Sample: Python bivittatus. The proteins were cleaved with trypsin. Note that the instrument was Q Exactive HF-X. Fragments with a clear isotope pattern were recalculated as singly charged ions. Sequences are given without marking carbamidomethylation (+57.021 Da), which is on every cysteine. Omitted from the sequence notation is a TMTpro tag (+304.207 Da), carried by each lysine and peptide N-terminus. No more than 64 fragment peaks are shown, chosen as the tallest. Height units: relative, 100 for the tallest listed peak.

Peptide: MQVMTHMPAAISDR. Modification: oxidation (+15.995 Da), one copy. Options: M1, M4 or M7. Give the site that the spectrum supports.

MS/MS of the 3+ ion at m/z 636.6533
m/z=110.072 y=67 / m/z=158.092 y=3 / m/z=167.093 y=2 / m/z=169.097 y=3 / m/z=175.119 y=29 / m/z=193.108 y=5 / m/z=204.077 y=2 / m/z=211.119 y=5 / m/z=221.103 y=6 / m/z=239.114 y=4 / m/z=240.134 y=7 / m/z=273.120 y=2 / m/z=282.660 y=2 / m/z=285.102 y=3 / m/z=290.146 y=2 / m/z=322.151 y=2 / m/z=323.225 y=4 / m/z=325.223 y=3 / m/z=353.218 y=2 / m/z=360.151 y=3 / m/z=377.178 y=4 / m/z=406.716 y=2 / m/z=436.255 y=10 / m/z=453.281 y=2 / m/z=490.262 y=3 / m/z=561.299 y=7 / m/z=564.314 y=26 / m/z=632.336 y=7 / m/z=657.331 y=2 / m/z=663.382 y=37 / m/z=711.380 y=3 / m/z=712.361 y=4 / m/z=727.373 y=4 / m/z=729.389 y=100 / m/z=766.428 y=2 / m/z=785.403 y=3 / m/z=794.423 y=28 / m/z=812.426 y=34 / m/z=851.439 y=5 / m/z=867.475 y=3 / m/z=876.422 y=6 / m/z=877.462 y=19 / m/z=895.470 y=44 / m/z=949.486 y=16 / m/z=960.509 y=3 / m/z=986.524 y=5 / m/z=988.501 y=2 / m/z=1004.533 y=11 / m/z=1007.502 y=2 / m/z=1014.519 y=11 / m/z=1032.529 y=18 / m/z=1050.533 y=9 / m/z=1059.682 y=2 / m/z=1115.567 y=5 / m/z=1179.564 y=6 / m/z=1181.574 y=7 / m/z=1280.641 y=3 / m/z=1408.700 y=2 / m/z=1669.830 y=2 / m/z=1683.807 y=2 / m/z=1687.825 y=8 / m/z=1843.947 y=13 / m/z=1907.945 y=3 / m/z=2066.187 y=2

Answer: M7 (MQVMTHM(ox)PAAISDR). A fit to b(4) at 794.423, b(5) at 895.470 and b(6) at 1032.529 is obtained with M7 and not with M4. Ion evidence (b(3) at 663.382, b(4) at 794.423 and b(5) at 895.470) fits M7, not M1.

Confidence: 0.99
Assigned peaks:
175.12 y(1) +R
290.15 y(2) +D
377.18 y(3) +S
490.26 y(4) +I
561.30 y(5) +A
632.34 y(6) +A
729.39 y(7) +P
876.42 y(8) +M(ox)
436.26 b(1) +M
564.31 b(2) +Q
663.38 b(3) +V
794.42 b(4) +M
895.47 b(5) +T
1032.53 b(6) +H
1179.56 b(7) +M(ox)
158.09 y(1)-17
273.12 y(2)-17
360.15 y(3)-17
711.38 y(7)-18
712.36 y(7)-17
812.43 y(8)-64
949.49 y(9)-64
1050.53 y(10)-64
1181.57 y(11)-64
1280.64 y(12)-64
1408.70 y(13)-64
877.46 b(5)-18
1014.52 b(6)-18
1115.57 b(7)-64
1669.83 b(13)-64
766.43 a(4)
867.48 a(5)
1004.53 a(6)
1907.95 prec
169.10 PA internal
211.12 TH-28 internal
221.10 TH-18 internal
239.11 TH internal
240.13 PAA internal
285.10 HM(ox) internal
353.22 PAAI internal
110.07 immonium H